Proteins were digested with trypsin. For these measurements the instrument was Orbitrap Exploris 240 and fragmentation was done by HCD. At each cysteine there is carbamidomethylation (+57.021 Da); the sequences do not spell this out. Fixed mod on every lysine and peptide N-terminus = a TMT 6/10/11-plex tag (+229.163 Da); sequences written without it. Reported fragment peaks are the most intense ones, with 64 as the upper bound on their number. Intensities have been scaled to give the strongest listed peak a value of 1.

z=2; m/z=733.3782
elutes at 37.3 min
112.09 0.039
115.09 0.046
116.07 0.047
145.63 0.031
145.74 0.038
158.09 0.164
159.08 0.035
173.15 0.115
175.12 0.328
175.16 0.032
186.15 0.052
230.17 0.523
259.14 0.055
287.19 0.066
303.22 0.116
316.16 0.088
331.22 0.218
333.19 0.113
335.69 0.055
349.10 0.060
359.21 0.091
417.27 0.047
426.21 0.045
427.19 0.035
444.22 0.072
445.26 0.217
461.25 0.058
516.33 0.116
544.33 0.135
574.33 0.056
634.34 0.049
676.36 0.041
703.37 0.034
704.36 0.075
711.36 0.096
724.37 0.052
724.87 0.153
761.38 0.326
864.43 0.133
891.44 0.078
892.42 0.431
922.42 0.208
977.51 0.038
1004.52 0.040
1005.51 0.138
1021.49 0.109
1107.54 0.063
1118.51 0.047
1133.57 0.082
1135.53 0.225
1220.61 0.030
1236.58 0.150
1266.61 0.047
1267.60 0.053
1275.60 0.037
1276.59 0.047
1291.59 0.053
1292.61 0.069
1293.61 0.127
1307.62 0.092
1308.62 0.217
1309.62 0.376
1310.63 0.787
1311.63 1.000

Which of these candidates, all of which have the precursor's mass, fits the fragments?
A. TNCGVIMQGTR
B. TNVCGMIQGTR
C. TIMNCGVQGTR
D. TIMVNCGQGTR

Candidate B. In terms of matched b and y ions, the counts are 10 for A, 15 for B, 7 for C and 7 for D.

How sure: 99%
Labelled peaks: {"112.09": "imm R-17", "158.09": "y1-17", "159.08": "internal-GT", "175.12": "y1", "230.17": "intact tag", "259.14": "y2-17", "303.22": "a1", "316.16": "y3-17", "331.22": "b1", "333.19": "y3", "349.10": "internal-CGM", "417.27": "a2", "444.22": "y4-17", "445.26": "b2", "461.25": "y4", "516.33": "a3", "544.33": "b3", "574.33": "y5", "676.36": "a4", "704.36": "b4", "724.37": "p-18^2", "724.87": "p-17^2", "761.38": "b5", "864.43": "a6", "892.42": "b6", "922.42": "y8", "977.51": "a7", "1005.51": "b7", "1021.49": "y9", "1118.51": "y10-17", "1133.57": "b8", "1135.53": "y10"}